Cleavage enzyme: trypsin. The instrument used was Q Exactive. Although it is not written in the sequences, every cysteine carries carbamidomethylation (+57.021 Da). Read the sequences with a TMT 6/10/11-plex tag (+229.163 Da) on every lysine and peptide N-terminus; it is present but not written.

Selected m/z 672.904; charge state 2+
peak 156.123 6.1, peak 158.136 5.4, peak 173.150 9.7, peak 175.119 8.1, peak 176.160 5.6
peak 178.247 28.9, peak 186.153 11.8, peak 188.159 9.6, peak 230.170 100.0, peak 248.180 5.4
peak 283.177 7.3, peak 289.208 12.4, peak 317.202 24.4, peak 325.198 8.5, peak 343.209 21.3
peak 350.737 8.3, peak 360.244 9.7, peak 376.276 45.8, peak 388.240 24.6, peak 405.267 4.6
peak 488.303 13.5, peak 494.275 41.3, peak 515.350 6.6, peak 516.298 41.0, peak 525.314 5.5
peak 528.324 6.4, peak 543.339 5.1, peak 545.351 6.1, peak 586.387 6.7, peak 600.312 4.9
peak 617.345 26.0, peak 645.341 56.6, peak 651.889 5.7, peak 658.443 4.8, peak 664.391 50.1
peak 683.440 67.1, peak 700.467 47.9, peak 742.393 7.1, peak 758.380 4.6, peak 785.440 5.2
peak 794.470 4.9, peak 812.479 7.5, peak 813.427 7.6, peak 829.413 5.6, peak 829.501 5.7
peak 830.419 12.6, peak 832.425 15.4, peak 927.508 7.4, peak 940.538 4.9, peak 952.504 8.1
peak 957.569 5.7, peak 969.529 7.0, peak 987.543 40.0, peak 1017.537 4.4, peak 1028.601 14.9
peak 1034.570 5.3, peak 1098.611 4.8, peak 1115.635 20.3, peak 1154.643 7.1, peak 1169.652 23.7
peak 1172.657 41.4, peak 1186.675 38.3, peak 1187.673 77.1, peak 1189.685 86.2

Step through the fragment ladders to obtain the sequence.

With a charge of 2+, the precursor at m/z 672.904 amounts to 1343.793 Da as a neutral molecule.

y series, reading in from the C-terminus, initial value water plus a proton (19.018):
y1 376.276: +357.258 = K(+229.16)
y(n) 700.467: +324.191 = a gap, not read here
y(n) 957.569: +257.102 = maybe A + W, or C(+57.02) + P, or E + Q; order not shown
y(n) 1028.601: +71.032 = A
Last y ion to MH+: 316.20 = S with the terminal +229.16

b series, N-terminal residue first, counted from a proton (1.007):
b1 317.202: +316.195 = S with the terminal +229.16
b2 388.240: +71.038 = A
b3 516.298: +128.058 = Q
b4 645.341: +129.043 = E
b5 742.393: +97.052 = P
b6 813.427: +71.034 = A
b7 969.529: +156.102 = R
(MH+ - H2O) less the final b ion: 357.26 = K(+229.16)

Matched to SAQEPARK, 1343.793 Da calc.

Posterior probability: 99%
Annotated peaks: whole tag = 230.170 | a1 = 289.208 | b1 = 317.202 | internal-PAR = 325.198 | y4++ = 350.737 | a2 = 360.244 | y1 = 376.276 | b2 = 388.240 | a3 = 488.303 | y2-NH3 = 515.350 | b3 = 516.298 | y3-NH3 = 586.387 | a4 = 617.345 | b4 = 645.341 | p-NH3++ = 664.391 | y4-NH3 = 683.440 | y4 = 700.467 | b5 = 742.393 | a6 = 785.440 | y5-NH3 = 812.479 | b6 = 813.427 | y6-NH3 = 940.538 | b7-NH3 = 952.504 | y6 = 957.569 | b7 = 969.529 | y7 = 1028.601